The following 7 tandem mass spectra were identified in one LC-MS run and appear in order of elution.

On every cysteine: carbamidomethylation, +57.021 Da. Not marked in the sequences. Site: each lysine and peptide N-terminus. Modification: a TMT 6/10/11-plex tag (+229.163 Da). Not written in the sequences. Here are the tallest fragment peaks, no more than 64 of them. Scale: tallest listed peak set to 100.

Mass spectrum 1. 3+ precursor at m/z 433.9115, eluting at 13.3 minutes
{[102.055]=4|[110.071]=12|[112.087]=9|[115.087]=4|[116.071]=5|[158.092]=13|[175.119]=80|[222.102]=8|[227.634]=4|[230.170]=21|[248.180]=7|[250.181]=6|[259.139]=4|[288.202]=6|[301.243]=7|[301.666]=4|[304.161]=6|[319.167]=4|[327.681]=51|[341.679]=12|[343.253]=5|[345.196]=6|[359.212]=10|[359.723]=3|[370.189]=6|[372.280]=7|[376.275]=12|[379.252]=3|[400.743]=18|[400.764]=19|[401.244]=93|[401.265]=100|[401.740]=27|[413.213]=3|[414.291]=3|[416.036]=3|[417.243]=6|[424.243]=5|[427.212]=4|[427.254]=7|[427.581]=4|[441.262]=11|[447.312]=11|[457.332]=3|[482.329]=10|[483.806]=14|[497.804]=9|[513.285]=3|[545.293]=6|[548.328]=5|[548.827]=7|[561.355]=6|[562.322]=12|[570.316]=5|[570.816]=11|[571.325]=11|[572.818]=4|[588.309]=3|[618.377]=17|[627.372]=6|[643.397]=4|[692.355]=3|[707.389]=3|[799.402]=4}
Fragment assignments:
y1+ 376.275
y2+ 447.312
y3+ 561.355
y4+ 618.377
b1+ 359.212
b2+ 545.293
b3++ 341.679
b4++ 370.189
b5++ 427.212
E immonium 102.055
H immonium 110.071
intact tag 230.170
First choice: EWHGNAK
Reliability: strong
Modifications: only the fixed ones

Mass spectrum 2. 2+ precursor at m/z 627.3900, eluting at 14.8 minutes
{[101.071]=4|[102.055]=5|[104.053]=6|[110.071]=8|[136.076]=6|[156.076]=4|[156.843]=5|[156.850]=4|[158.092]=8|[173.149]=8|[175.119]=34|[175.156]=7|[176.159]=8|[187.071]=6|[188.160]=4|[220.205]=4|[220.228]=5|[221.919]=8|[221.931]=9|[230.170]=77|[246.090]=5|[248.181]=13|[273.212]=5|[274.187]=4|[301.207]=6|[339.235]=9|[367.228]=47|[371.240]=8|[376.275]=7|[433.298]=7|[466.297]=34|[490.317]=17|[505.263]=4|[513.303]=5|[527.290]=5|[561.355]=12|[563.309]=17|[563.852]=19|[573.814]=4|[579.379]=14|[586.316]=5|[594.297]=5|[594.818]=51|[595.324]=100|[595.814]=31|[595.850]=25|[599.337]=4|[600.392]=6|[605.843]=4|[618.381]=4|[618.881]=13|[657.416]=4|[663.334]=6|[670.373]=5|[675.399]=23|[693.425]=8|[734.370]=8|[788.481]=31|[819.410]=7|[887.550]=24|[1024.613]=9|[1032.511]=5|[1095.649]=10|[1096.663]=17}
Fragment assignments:
y1+ 376.275
y2+ 433.298
y3+ 490.317
y4+ 561.355
y5+ 675.399
y6+ 788.481
y7+ 887.550
b1+ 367.228
b2+ 466.297
b3+ 579.379
b4+ 693.425
a1+ 339.235
precursor-H2O++ 618.381
precursor-NH3++ 618.881
H immonium 110.071
intact tag 230.170
First choice: HVLNAGGK
Reliability: very strong
Modifications: only the fixed ones

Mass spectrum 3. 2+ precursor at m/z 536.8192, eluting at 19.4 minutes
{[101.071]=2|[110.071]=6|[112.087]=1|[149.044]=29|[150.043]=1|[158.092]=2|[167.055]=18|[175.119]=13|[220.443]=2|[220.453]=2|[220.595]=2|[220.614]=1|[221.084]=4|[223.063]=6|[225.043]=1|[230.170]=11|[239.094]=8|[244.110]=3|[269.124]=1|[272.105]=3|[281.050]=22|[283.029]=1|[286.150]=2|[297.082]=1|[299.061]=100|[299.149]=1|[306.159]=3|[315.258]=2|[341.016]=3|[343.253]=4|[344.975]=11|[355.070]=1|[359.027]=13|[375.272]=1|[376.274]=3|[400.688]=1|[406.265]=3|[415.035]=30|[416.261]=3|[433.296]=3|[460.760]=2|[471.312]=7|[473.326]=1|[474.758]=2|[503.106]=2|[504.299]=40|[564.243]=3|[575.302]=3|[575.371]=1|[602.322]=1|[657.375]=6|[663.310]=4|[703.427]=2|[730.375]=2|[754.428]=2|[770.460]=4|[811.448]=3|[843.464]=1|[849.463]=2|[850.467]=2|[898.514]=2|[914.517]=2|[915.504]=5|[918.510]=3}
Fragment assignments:
y1+ 175.119
y3+ 416.261
y5+ 602.322
y6+ 730.375
b1+ 343.253
b2+ 471.312
b4+ 657.375
b5+ 770.460
b6+ 898.514
y1-NH3+ 158.092
y2-NH3+ 286.150
a1+ 315.258
Q immonium 101.071
R-NH3 immonium 112.087
intact tag 230.170
First choice: LQGELQR
Reliability: strong
Modifications: only the fixed ones
Protein: Type IV pili twitching motility protein PilT (DQK91_14975, A0A6P1ZDP4)
Position in protein: 31-37
Species: Oceanidesulfovibrio marinus
Probable second peptide in the scan: LQPADGHVEEMR, 3+, precursor 537.61. Ions: y2+ 306.159, y4+ 564.243, y5+ 663.310, b5+ 754.428, b6+ 811.448

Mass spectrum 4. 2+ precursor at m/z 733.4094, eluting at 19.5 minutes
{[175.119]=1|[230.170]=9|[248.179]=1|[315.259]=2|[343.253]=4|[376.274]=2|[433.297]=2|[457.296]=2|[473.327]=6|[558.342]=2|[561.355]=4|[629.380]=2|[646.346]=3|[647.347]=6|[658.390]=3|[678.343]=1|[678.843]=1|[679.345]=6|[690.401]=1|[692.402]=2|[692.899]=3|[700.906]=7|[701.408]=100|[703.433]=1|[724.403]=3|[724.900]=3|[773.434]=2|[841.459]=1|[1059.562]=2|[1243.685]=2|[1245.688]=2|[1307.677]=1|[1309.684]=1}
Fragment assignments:
y1+ 376.274
y2+ 433.297
y4+ 561.355
y5+ 690.401
b1+ 343.253
b2+ 457.296
b3+ 558.342
b4+ 629.380
y6-CH4SO+ 773.434
y9-CH4SO+ 1059.562
b6-CH4SO+ 841.459
a1+ 315.259
precursor-CH4SO++ 701.408
precursor-H2O++ 724.403
intact tag 230.170
precursor-H2O++ isotope 724.900
First choice: LNTAM(+15.99)EGAGK
Reliability: strong
Modifications: oxidation on M5

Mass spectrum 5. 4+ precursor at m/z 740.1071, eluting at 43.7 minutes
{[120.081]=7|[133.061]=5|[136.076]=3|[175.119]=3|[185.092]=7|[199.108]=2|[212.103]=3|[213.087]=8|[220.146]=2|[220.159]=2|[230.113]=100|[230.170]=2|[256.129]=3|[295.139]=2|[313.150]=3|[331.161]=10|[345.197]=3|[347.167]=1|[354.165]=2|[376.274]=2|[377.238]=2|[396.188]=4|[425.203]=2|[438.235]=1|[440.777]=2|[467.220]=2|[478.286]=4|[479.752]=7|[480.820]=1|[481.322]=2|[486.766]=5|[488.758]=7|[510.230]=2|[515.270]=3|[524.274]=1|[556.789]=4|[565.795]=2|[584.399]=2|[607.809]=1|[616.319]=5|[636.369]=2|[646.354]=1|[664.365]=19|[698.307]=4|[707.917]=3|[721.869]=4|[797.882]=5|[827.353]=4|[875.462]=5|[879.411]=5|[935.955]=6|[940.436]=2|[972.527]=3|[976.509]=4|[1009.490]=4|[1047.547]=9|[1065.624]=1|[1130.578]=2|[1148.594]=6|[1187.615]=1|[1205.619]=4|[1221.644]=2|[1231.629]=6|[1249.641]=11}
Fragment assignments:
y1+ 175.119
y3+ 347.167
y4+ 510.230
y6+ 698.307
y7+ 827.353
y8+ 940.436
b1+ 345.197
b12++ 797.882
b13++ 879.411
b14++ 935.955
b15++ 1009.490
F immonium 120.081
Y immonium 136.076
intact tag 230.170
First choice: DPEQPSEDRPVDYLFIESTYGDR
Reliability: strong
Modifications: only the fixed ones
Protein: MBL fold metallo-hydrolase (DQK91_08175, A0A6P1ZHB3)
Position in protein: 205-227
Species: Oceanidesulfovibrio marinus

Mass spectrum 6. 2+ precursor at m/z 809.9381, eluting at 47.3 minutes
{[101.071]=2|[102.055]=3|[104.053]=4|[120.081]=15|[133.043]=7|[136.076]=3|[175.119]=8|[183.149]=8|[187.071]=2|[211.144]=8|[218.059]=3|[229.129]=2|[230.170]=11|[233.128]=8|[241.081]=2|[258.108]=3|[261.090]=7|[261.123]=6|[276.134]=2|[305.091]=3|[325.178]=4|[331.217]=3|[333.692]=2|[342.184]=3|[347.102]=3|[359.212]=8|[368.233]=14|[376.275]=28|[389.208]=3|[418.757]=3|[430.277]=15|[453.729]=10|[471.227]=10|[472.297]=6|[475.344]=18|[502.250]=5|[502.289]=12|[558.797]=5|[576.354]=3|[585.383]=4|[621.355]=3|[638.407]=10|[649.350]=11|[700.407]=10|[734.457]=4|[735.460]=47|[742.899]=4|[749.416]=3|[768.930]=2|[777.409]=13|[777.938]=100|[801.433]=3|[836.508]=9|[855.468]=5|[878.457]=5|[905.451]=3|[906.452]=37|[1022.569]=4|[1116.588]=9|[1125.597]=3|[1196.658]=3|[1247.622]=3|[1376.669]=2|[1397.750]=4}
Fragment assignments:
y1+ 175.119
y4+ 430.277
b1+ 359.212
b2+ 472.297
b3+ 585.383
b4+ 700.407
y2-NH3+ 229.129
y8-CH4SO+ 855.468
y11-CH4SO+ 1196.658
b8-CH4SO+ 1125.597
a1+ 331.217
precursor-CH4SO++ 777.938
E immonium 102.055
M immonium 104.053
intact tag 230.170
First choice: ELLDM(+15.99)LNDAIAR
Reliability: strong
Modifications: oxidation on M5
Protein: Bacterioferritin (DQK91_04480, A0A6P1ZNE3)
Position in protein: 10-21
Species: Oceanidesulfovibrio marinus
Probable second peptide in the scan: GSQFQEPLM(+15.99)EFSGACSGCGETPYVK, 4+, precursor 810.88. Ions: y1+ 376.275, y2+ 475.344, y3+ 638.407, b4+ 649.350, y4+ 735.460, b5+ 777.409, y5+ 836.508, b6+ 906.452, y7+ 1022.569, b8+ 1116.588

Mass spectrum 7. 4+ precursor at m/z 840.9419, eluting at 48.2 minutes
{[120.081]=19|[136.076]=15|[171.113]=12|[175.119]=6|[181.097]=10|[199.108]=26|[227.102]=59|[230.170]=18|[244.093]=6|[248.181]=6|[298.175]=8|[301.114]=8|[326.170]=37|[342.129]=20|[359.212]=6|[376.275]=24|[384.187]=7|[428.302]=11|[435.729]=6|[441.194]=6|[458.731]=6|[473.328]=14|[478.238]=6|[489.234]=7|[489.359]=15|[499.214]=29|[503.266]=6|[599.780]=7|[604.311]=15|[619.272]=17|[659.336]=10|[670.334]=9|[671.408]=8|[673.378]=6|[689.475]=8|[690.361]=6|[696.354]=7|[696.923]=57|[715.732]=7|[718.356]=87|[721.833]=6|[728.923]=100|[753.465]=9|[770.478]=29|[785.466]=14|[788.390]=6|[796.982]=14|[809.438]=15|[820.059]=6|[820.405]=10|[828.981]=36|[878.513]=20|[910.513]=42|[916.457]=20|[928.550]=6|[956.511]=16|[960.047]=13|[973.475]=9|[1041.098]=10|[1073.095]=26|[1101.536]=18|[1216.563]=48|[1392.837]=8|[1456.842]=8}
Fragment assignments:
y1+ 376.275
y2+ 473.328
y5++ 428.302
y10+ 1456.842
y10++ 728.923
y11++ 785.466
y12++ 828.981
y13++ 910.513
y14++ 960.047
y16++ 1073.095
y16+++ 715.732
b1+ 359.212
b3+ 503.266
b4+ 604.311
b5+ 718.356
b7+ 916.457
b8+ 973.475
b9+ 1101.536
b10+ 1216.563
y10-CH4SO+ 1392.837
y10-CH4SO++ 696.923
y11-CH4SO++ 753.465
y12-CH4SO++ 796.982
y13-CH4SO++ 878.513
y16-CH4SO++ 1041.098
a5+ 690.361
internal PT-CO 171.113
internal PT-H2O 181.097
internal PT 199.108
internal PE 227.102
internal QD 244.093
internal SLP 298.175
internal GQD 301.114
internal PEV 326.170
internal DPE 342.129
internal PTGQ 384.187
internal PEVY 489.234
internal PTGQD 499.214
Y immonium 136.076
intact tag 230.170
First choice: EGSTNPTGQDPEVYSLPEM(+15.99)IDILRPK
Reliability: very strong
Modifications: oxidation on M19

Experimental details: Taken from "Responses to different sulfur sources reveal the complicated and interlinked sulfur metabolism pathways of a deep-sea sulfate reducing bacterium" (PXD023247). The sample was prepared from Oceanidesulfovibrio marinus. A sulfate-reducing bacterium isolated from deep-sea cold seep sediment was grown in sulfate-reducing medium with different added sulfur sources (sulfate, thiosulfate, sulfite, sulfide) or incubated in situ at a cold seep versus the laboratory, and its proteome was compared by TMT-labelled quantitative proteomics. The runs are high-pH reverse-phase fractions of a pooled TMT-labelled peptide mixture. Peptides were produced with trypsin as the protease. Note that the data were acquired on Q Exactive Plus with HCD fragmentation.